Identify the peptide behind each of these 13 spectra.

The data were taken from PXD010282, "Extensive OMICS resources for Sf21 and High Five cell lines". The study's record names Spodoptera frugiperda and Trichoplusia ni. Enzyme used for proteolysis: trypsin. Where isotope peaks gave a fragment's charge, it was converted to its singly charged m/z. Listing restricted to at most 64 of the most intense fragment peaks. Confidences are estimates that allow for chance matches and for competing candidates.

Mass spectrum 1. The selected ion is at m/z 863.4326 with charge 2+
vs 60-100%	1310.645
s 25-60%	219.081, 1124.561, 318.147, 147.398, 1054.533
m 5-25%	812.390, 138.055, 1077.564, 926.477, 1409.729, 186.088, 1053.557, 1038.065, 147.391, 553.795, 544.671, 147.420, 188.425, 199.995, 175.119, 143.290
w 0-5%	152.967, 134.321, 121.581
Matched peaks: 175.12 y1; 812.39 y7; 1124.56 y10; 219.08 b2; 318.15 b3
Rank 1: AM[+15.9949]VVNAAQLSTYSQAR
Confidence in the match: 90%
Molecular formula: C72H120N22O25S
Calculated monoisotopic mass: 1724.8516 Da
Bond coverage: 5 of 15
Neutral mass: 1724.851 Da

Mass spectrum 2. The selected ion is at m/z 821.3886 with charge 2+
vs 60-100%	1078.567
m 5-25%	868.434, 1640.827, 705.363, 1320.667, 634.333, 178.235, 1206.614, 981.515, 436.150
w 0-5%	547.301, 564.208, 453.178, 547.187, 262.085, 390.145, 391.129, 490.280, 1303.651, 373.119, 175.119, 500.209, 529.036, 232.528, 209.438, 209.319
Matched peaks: 175.12 y1; 490.28 y4; 547.30 y5; 634.33 y6; 705.36 y7; 868.43 y8; 981.52 y9; 1078.57 y10; 1206.61 y11; 1320.67 y12; 436.15 b4; 564.21 b5; 1303.65 y12-NH3; 500.21 b5-CH4SO; 547.19 b5-NH3; 262.09 internal M[+15.9949]N; 390.15 internal M[+15.9949]NQ
Rank 1: SSM[+15.9949]NQPIYASGPFAR
Confidence in the match: 99%
Molecular formula: C71H108N20O23S
Calculated monoisotopic mass: 1640.7617 Da
Bond coverage: 10 of 14
Neutral mass: 1640.763 Da

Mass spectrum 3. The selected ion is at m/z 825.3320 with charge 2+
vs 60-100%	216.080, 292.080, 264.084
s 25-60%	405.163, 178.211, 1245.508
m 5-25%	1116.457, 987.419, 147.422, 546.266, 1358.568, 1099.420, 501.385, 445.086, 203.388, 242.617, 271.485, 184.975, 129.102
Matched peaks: 546.27 y5; 987.42 y8; 1116.46 y9; 1245.51 y10; 1358.57 y11; 292.08 b2; 405.16 b3; 129.10 y1-H2O; 1099.42 y9-NH3; 264.08 a2
Rank 1: C[+57.0215]MIEEYYDNGNNK
Confidence in the match: 90%
Molecular formula: C68H100N18O26S2
Calculated monoisotopic mass: 1648.6498 Da
Bond coverage: 5 of 12
Neutral mass: 1648.649 Da

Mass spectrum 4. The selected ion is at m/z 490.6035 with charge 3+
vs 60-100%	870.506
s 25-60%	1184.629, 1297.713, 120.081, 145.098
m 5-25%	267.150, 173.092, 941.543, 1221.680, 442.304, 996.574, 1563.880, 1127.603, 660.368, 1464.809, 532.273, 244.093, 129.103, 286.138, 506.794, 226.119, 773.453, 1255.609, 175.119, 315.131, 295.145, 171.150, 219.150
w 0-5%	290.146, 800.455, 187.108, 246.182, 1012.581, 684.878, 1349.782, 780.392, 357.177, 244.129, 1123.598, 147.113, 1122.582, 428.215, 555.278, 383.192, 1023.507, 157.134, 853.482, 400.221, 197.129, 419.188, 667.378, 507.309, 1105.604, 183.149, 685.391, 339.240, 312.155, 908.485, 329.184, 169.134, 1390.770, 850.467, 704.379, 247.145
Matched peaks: 175.12 y1; 290.15 y2; 419.19 y3; 532.27 y4; 660.37 y5; 773.45 y6; 870.51 y7; 941.54 y8; 1012.58 y9; 506.79 y9++; 1127.60 y10; 1184.63 y11; 1297.71 y12; 684.88 y13++; 173.09 b2; 853.48 y7-NH3; 145.10 a2; 244.09 internal GDA; 286.14 internal LGD; 315.13 internal GDAA; 339.24 internal PLK; 357.18 internal ALGD
Rank 1: TALGDAAPLKLEDR
Confidence in the match: 99%
Molecular formula: C63H108N18O22
Calculated monoisotopic mass: 1468.7886 Da
Bond coverage: 13 of 13
Neutral mass: 1468.789 Da

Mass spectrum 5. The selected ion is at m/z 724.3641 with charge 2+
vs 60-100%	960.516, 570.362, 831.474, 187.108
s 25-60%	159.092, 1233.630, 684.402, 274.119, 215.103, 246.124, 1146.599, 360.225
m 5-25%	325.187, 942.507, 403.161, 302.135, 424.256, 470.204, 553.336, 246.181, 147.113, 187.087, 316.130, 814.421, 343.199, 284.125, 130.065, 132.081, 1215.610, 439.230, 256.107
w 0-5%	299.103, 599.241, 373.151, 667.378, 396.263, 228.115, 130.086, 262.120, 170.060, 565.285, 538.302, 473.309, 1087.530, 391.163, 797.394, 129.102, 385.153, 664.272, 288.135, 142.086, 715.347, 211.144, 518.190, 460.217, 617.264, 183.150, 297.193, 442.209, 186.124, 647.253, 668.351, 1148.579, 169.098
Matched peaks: 147.11 y1; 246.18 y2; 360.23 y3; 473.31 y4; 570.36 y5; 684.40 y6; 831.47 y7; 960.52 y8; 1146.60 y9; 1233.63 y10; 215.10 b2; 302.14 b3; 129.10 y1-H2O; 130.09 y1-NH3; 343.20 y3-NH3; 553.34 y5-NH3; 667.38 y6-NH3; 942.51 y8-H2O; 565.29 y9-NH3++; 1215.61 y10-H2O; 284.13 b3-H2O; 470.20 b4-H2O; 599.24 b5-H2O; 187.11 a2; 183.15 internal PL-CO; 211.14 internal PL; 246.12 internal SW-CO; 256.11 internal SW-H2O; 262.12 internal FN; 274.12 internal SW; 288.14 internal WE-CO; 316.13 internal WE; 325.19 internal NPL; 373.15 internal EFN-H2O; 385.15 internal SWE-H2O; 391.16 internal EFN; 403.16 internal SWE; 424.26 internal PLNV; 439.23 internal NPLN; 159.09 immonium W
Rank 1: DVSWEFNPLNVK
Confidence in the match: 99%
Molecular formula: C67H98N16O20
Calculated monoisotopic mass: 1446.7143 Da
Bond coverage: 10 of 11
Neutral mass: 1446.714 Da

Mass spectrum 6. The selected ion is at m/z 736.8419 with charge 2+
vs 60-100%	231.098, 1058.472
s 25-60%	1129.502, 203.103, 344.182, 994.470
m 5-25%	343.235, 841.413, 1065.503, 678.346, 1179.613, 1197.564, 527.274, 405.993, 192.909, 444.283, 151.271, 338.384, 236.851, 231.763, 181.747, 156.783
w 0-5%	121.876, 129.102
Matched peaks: 343.24 y3; 444.28 y4; 678.35 y6; 841.41 y7; 1058.47 y9; 1129.50 y10; 231.10 b2; 344.18 b3; 129.10 y1-H2O; 994.47 y9-CH4SO; 1065.50 y10-CH4SO; 203.10 a2
Rank 1: TELAGC[+57.0215]YSM[+15.9949]TPVK
Confidence in the match: 99%
Molecular formula: C62H101N15O22S2
Calculated monoisotopic mass: 1471.6687 Da
Bond coverage: 7 of 12
Neutral mass: 1471.669 Da

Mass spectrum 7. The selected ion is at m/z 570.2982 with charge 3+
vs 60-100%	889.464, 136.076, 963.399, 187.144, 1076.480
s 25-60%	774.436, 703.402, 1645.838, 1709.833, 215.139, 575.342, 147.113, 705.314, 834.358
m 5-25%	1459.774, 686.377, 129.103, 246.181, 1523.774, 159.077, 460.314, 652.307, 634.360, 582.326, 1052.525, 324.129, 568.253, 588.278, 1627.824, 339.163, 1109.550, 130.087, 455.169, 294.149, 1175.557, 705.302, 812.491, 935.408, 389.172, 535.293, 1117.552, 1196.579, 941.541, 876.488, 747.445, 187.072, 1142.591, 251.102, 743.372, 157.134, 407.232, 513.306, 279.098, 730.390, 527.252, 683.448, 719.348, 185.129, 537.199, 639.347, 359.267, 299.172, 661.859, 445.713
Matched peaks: 147.11 y1; 246.18 y2; 359.27 y3; 460.31 y4; 575.34 y5; 703.40 y6; 774.44 y7; 889.46 y8; 1052.53 y9; 1109.55 y10; 1196.58 y11; 215.14 b2; 513.31 b5; 129.10 y1-H2O; 130.09 y1-NH3; 686.38 y6-NH3; 582.33 b6-H2O; 639.35 b7-H2O; 187.14 a2; 157.13 internal LA-CO; 159.08 internal DA-CO; 185.13 internal LA; 187.07 internal DA; 251.10 internal YD-CO; 279.10 internal YD; 299.17 internal AIN; 136.08 immonium Y
Rank 1: TLAINSGYDAQDTIVK
Confidence in the match: 99%
Molecular formula: C74H121N19O27
Calculated monoisotopic mass: 1707.8679 Da
Bond coverage: 12 of 15
Neutral mass: 1707.873 Da

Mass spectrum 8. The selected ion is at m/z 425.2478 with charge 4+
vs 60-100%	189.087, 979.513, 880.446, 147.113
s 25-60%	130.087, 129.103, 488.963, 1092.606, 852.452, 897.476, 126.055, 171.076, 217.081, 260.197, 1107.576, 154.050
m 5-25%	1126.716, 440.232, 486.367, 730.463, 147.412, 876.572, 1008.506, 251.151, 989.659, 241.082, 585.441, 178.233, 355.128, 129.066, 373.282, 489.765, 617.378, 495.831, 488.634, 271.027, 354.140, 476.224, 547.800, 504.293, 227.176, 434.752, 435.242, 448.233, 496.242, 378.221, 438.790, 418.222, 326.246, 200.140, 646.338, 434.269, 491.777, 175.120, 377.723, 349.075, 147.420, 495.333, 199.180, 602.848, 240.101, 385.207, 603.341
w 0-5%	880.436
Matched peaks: 147.11 y1; 260.20 y2; 373.28 y3; 486.37 y4; 585.44 y5; 876.57 y8; 438.79 y8++; 989.66 y9; 495.33 y9++; 1126.72 y10; 217.08 b2; 129.10 y1-H2O; 130.09 y1-NH3; 189.09 a2; 326.25 internal VIL
Rank 1: SEQNLHLGPHVILIK
Confidence in the match: 99%
Molecular formula: C77H128N22O21
Calculated monoisotopic mass: 1696.9624 Da
Bond coverage: 9 of 14
Neutral mass: 1696.962 Da

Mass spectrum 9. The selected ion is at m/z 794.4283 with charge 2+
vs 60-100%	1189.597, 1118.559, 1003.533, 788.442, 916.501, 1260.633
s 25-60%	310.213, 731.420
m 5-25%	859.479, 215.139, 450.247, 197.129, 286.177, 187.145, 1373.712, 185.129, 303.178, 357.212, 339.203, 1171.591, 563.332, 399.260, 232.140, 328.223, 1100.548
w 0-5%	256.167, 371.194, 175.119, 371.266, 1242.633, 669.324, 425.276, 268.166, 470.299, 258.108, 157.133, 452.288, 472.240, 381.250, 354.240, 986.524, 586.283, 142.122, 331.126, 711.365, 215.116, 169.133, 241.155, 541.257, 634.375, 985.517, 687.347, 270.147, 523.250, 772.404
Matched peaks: 175.12 y1; 232.14 y2; 303.18 y3; 450.25 y4; 563.33 y5; 731.42 y7; 788.44 y8; 859.48 y9; 916.50 y10; 1003.53 y11; 1118.56 y12; 1189.60 y13; 1260.63 y14; 1373.71 y15; 215.14 b2; 328.22 b3; 399.26 b4; 470.30 b5; 215.12 y2-NH3; 985.52 y11-H2O; 1100.55 y12-H2O; 1171.59 y13-H2O; 1242.63 y14-H2O; 197.13 b2-H2O; 310.21 b3-H2O; 381.25 b4-H2O; 452.29 b5-H2O; 711.37 b8-H2O; 187.15 a2; 371.27 a4; 157.13 internal LA-CO; 185.13 internal LA; 256.17 internal LAA; 258.11 internal AAD; 268.17 internal TLA-H2O; 286.18 internal TLA; 331.13 internal ADSG; 339.20 internal GPAL; 357.21 internal TLAA; 371.19 internal LAAD
Rank 1: LTLAADSGAGPALFAGR
Confidence in the match: 99%
Molecular formula: C70H114N20O22
Calculated monoisotopic mass: 1586.8417 Da
Bond coverage: 14 of 16
Neutral mass: 1586.842 Da

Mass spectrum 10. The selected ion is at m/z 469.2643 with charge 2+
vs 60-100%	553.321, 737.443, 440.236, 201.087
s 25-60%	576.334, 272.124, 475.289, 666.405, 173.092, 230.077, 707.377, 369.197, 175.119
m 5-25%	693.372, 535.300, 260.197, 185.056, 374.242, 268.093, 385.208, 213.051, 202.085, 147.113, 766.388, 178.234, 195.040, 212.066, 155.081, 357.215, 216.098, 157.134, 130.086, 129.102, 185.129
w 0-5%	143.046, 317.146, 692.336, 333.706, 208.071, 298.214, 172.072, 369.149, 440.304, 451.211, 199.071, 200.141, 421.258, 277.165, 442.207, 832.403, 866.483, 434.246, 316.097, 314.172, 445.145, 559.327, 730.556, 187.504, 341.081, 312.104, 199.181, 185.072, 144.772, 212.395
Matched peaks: 175.12 y1; 369.20 y3; 440.24 y4; 553.32 y5; 277.17 y5++; 666.41 y6; 333.71 y6++; 737.44 y7; 866.48 y8; 201.09 b2; 272.12 b3; 385.21 b4; 173.09 a2; 357.22 a4; 157.13 internal AL-CO; 185.13 internal AL; 298.21 internal ALL; 314.17 internal EAL
Rank 1: AEALLAGHR
Confidence in the match: 99%
Molecular formula: C40H68N14O12
Calculated monoisotopic mass: 936.5141 Da
Bond coverage: 7 of 8
Neutral mass: 936.514 Da

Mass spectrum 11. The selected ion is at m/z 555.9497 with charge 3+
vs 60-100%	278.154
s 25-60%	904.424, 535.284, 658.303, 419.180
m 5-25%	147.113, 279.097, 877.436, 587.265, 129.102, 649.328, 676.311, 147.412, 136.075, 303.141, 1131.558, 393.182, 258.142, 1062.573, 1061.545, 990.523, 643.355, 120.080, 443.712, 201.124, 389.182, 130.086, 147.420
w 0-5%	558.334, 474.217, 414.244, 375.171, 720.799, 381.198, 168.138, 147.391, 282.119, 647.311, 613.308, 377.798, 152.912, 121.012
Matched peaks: 147.11 y1; 535.28 y4; 649.33 y5; 877.44 y7; 990.52 y8; 1061.55 y9; 282.12 b3; 419.18 b4; 303.14 b6++; 676.31 b7; 904.42 b9; 1131.56 b11; 129.10 y1-H2O; 130.09 y1-NH3; 258.14 y2-NH3; 587.27 b6-H2O; 658.30 b7-H2O; 443.71 b9-H2O++; 389.18 internal PYQ; 136.08 immonium Y
Rank 1: HSGHVSALDINPYQK
Confidence in the match: 99%
Molecular formula: C73H112N22O23
Calculated monoisotopic mass: 1664.8271 Da
Bond coverage: 9 of 14
Neutral mass: 1664.827 Da

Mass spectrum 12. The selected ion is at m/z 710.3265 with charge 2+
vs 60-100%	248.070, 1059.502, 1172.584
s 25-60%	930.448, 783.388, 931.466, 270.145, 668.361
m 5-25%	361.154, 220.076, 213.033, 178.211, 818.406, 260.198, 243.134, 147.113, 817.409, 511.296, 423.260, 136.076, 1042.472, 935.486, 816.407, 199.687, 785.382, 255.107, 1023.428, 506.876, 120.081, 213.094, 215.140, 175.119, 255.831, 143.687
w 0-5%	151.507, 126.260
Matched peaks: 147.11 y1; 260.20 y2; 423.26 y3; 668.36 y6; 783.39 y7; 930.45 y8; 1059.50 y9; 1172.58 y10; 248.07 b2; 361.15 b3; 1042.47 y9-NH3; 220.08 a2; 215.14 internal LE-CO; 243.13 internal LE; 120.08 immonium F; 136.08 immonium Y
Rank 1: SC[+57.0215]LEFDSASYLK
Confidence in the match: 99%
Molecular formula: C62H94N14O22S
Calculated monoisotopic mass: 1418.6388 Da
Bond coverage: 8 of 11
Neutral mass: 1418.638 Da

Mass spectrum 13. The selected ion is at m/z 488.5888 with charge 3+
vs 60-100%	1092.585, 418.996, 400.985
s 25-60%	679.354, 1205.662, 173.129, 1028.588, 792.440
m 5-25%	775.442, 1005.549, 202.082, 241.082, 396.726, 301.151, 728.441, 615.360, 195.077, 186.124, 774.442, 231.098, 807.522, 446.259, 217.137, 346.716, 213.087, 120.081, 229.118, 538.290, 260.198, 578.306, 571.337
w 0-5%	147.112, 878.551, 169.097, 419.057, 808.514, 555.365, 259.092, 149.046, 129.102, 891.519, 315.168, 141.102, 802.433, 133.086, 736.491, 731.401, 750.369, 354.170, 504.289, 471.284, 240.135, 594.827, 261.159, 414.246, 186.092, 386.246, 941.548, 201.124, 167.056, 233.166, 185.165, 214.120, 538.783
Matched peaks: 147.11 y1; 578.31 y4; 679.35 y5; 792.44 y6; 396.73 y6++; 446.26 y7++; 1005.55 y8; 1092.59 y9; 1205.66 y10; 259.09 b2; 129.10 y1-H2O; 615.36 y5-CH4SO; 728.44 y6-CH4SO; 941.55 y8-CH4SO; 1028.59 y9-CH4SO; 594.83 y10-NH3++; 241.08 b2-H2O; 354.17 b3-H2O; 231.10 a2; 173.13 internal LS-CO; 186.12 internal NV-CO; 201.12 internal LS; 202.08 internal SN; 214.12 internal NV; 301.15 internal SNV; 315.17 internal LSN
Rank 1: EELSNVLTQM[+15.9949]RK
Confidence in the match: 99%
Molecular formula: C60H106N18O22S
Calculated monoisotopic mass: 1462.7450 Da
Bond coverage: 8 of 11
Neutral mass: 1462.745 Da